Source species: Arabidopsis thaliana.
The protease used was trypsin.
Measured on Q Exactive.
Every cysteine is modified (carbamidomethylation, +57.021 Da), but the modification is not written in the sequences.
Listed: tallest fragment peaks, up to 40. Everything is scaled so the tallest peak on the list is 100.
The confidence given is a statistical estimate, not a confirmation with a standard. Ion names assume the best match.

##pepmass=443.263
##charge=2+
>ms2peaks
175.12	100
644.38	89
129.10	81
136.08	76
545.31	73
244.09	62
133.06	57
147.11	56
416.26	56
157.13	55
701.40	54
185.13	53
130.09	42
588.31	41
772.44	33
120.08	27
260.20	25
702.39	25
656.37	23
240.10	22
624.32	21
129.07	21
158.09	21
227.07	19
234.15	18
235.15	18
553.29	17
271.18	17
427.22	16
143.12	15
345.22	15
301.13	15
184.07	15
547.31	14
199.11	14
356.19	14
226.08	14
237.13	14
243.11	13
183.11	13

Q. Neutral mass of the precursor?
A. 884.511 Da, where the mass equals 2 times (m/z − 1.00728).

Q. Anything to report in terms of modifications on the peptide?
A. Modifications to report: none.

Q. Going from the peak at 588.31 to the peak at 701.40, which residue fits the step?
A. With a residue mass of 113.08, leucine or isoleucine (L/I) matches the gap of 113.09.

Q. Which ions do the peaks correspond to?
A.
147.11,y1
588.31,y5
701.40,y6
772.44,y7
185.13,b2
129.10,y1-H2O
130.09,y1-NH3
157.13,a2

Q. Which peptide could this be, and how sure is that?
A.
  LAINQAQK (secure, 99%)

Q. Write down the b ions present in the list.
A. b2.

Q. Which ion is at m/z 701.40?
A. The ion y6 gives the peak at m/z 701.40; it corresponds to the last 6 residues (INQAQK), charge 1+.